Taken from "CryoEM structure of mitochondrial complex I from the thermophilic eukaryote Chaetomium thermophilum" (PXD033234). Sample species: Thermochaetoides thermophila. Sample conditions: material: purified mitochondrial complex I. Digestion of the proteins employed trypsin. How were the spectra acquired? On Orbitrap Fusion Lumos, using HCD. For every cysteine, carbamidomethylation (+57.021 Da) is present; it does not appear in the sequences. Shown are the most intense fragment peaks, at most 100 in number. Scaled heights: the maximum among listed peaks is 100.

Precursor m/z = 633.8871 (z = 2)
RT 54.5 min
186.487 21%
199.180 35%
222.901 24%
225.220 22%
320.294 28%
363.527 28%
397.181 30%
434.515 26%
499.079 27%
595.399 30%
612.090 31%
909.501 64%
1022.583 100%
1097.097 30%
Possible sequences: {"KVVENPLELLL": 0.60}
Annotated peaks:
| m/z | ion |
|---|---|
| 909.501 | b8 |
| 1022.583 | b9 |